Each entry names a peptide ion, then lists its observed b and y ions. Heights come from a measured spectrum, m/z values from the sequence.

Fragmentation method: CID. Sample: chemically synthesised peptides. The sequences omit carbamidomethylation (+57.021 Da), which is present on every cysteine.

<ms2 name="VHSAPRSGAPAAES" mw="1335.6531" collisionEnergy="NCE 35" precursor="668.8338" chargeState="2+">
<mzs>237.135 306.130 324.167 377.167 395.204 396.709 474.219 507.254 516.273 545.257 550.770 551.791 602.278 616.313 619.300 648.358 689.310 792.411 845.411 863.448 942.464 1013.501 1031.538 1100.533 1102.575</mzs>
<intensities>25 7 7 4 6 2 21 3 10 3 2 21 11 100 29 13 2 2 3 38 30 18 3 54 5</intensities>
<annotation>"b2" "y3" "b3" "y4" "b4" "b8^2+" "y5" "y11^2+" "b11^2+" "y6" "y12^2+" "b12^2+" "y7" "b13^2+" "y13^2+" "b6" "y8" "b8" "y9" "b9" "y10" "y11" "b11" "y12" "b12"</annotation>
</ms2>

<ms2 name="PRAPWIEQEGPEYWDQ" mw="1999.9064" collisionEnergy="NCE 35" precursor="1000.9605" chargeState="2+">
<mzs>325.198 448.183 608.330 611.246 695.841 721.414 777.373 837.341 850.457 870.412 894.363 927.926 952.434 978.516 1023.405 1107.558 1151.464 1164.580 1261.632 1280.507 1390.675 1393.591 1553.738 1676.723 1739.818 1747.760</mzs>
<intensities>2 4 6 4 4 15 10 7 17 16 14 100 2 12 3 29 5 11 1 4 11 3 12 2 2 2</intensities>
<annotation>"b3" "y3" "b5" "y4" "b12^2+" "b6" "b13^2+" "y6" "b7" "b14^2+" "y7" "b15^2+" "y15^2+" "b8" "y8" "b9" "y9" "b10" "b11" "y10" "b12" "y11" "b13" "y13" "b14" "y14"</annotation>
</ms2>

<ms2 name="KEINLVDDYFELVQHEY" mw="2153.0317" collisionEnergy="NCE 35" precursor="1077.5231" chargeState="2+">
<mzs>371.229 448.183 485.272 576.241 598.356 671.801 675.310 683.830 697.424 740.372 788.394 789.906 812.451 853.935 892.412 917.436 922.465 927.478 986.986 1013.476 1064.505 1090.542 1227.568 1237.610 1342.595 1366.652 1457.622 1479.737 1556.690 1578.805 1669.774 1706.864 1783.817 1896.901</mzs>
<intensities>5 20 2 12 10 1 14 1 18 3 19 5 31 2 2 18 30 33 100 2 12 7 37 14 37 21 49 22 31 45 8 28 10 6</intensities>
<annotation>"b3" "y3" "b4" "y4" "b5" "y10^2+" "y5" "b11^2+" "b6" "b12^2+" "y6" "b13^2+" "b7" "b14^2+" "y14^2+" "y7" "b15^2+" "b8" "b16^2+" "y16^2+" "y8" "b9" "y9" "b10" "y10" "b11" "y11" "b12" "y12" "b13" "y13" "b14" "y14" "y15"</annotation>
</ms2>